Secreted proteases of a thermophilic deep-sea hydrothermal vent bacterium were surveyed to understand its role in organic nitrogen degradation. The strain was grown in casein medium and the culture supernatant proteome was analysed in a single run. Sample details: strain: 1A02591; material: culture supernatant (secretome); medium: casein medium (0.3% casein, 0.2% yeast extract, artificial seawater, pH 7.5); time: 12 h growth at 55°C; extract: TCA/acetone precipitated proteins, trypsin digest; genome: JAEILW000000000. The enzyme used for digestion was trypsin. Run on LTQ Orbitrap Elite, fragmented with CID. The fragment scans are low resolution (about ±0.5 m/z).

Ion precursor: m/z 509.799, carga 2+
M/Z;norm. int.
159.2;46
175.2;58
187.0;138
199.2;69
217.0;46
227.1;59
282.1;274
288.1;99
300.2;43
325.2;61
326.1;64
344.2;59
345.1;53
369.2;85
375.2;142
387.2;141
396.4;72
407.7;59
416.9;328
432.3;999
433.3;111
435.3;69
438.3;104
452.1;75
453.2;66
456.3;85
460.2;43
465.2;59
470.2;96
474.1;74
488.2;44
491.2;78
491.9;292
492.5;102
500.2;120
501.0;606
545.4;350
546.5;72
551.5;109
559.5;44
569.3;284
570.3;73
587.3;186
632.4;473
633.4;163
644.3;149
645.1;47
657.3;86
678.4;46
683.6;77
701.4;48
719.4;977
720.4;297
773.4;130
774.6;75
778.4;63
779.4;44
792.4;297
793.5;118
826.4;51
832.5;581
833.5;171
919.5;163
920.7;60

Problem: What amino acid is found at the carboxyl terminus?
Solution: Residue: arginine (R).

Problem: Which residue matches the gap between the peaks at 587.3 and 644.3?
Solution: The observed gap, 57.0, agrees with the residue mass of glycine (G), 57.0.

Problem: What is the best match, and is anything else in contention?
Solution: VSISSLGSIR
Assignment confidence: 0.99

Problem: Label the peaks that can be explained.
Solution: y4+ = 432.3; y7+ = 719.4; precursor-H2O++ = 501.0; y8+ = 832.5; y6+ = 632.4; y5+ = 545.4; y8++ = 416.9; y7+ 13C = 720.4; b6-H2O+ = 569.3; b3-H2O+ = 282.1; b6+ = 587.3; y8+ 13C = 833.5; y6+ 13C = 633.4; y9+ = 919.5; b7+ = 644.3; y3+ = 375.2; b4+ = 387.2; b2+ = 187.0; y4+ 13C = 433.3; y2+ = 288.1; b4-H2O+ = 369.2; b5-H2O+ = 456.3; b5+ = 474.1; b6-H2O+ 13C = 570.3; y5+ 13C = 546.5; y9+ 13C = 920.7; y1+ = 175.2; y7-H2O+ = 701.4; a2+ = 159.2; b3+ = 300.2; y9++ = 460.2